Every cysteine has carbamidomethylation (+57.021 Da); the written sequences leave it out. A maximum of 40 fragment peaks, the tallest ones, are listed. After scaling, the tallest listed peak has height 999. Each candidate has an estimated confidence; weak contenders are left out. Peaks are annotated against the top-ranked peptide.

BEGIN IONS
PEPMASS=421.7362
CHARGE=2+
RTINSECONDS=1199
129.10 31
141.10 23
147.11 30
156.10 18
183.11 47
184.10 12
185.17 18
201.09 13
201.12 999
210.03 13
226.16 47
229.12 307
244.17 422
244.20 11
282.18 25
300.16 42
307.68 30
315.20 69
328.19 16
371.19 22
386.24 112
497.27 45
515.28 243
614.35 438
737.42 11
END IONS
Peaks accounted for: 147.11 is y1 +K, 244.17 is y2 +P, 315.20 is y3 +A, 386.24 is y4 +A, 515.28 is y5 +E, 614.35 is y6 +V, 307.68 is y6(2+), 229.12 is b2 +DL, 328.19 is b3 +V, 129.10 is y1-18, 226.16 is y2-18, 497.27 is y5-18, 201.12 is a2, 201.09 is int EA, 300.16 is int VEA, 371.19 is int VEAA
Best hit: DLVEAAPK
How sure: secure
PTMs: none
Source protein: Large ribosomal subunit protein bL12 (rplL, A0A1I3WW34)
Protein positions: 90-97
Protein's organism: Methylocapsa palsarum
Neutral mass: 841.458 Da

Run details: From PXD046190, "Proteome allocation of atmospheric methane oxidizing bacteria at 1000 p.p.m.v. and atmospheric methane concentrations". The study's record names Methylocystis rosea SV97 and Methylocapsa palsarum. The sample: strain: MG08; material: cells from filter culture. Proteolytic enzyme: trypsin. Run on Orbitrap Exploris 480, fragmented with HCD.